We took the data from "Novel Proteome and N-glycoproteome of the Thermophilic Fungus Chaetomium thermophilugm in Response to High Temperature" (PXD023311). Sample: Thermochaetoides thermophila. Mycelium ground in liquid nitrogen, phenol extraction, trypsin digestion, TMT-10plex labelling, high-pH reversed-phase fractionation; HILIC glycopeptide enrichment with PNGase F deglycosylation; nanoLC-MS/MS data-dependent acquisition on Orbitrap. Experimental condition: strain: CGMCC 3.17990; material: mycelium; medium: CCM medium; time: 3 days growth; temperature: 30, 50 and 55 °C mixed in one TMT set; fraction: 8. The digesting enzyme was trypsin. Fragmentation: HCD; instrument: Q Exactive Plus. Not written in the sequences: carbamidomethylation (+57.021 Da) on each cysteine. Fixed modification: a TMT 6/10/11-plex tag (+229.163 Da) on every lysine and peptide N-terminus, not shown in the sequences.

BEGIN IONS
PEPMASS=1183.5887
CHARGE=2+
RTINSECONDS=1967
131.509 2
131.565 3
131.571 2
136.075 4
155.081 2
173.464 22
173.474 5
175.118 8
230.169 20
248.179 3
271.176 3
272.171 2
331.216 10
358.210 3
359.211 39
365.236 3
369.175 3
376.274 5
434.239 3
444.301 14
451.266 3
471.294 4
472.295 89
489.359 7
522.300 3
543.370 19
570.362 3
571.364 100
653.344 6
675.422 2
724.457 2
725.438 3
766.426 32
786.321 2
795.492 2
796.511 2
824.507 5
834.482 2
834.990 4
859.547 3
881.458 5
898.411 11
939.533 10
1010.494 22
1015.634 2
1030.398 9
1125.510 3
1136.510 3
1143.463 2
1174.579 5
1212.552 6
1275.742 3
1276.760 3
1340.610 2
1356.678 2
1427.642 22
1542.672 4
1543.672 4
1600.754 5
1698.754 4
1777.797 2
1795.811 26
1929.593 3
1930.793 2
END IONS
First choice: ELVPGVDSQSDEDIMAYLR - near certain, 99%
Precursor error: -1.9 ppm; Matched intensity: 82%; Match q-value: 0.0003; Protein match: Glucose-methanol-choline oxidoreductase N-terminal domain-containing protein (CTHT_0047270, G0S9V1); Location: 533-551; Organism: Chaetomium thermophilum; Measured neutral mass: 2365.163 Da; Order not fixed by the main ion series: S10-D11, Y17-L18
Annotation: 175.12 is y1, 451.27 is y3, 522.30 is y4, 653.34 is y5, 766.43 is y6, 881.46 is y7, 1010.49 is y8, 1212.55 is y10, 1340.61 is y11, 1427.64 is y12, 1542.67 is y13, 1698.75 is y15, 1795.81 is y16, 898.41 is y16 2+, 359.21 is b1, 472.30 is b2, 571.36 is b3, 725.44 is b5, 824.51 is b6, 939.53 is b7, 1356.68 is b11, 1600.75 is b13, 271.18 is y2-NH3, 434.24 is y3-NH3, 1777.80 is y16-H2O, 331.22 is a1, 444.30 is a2, 543.37 is a3, 796.51 is a6, 1174.58 is precursor-H2O 2+, 155.08 is PG internal, 369.18 is PGVD internal, 136.08 is imm. Y, 230.17 is intact tag, 1543.67 is y13 isotope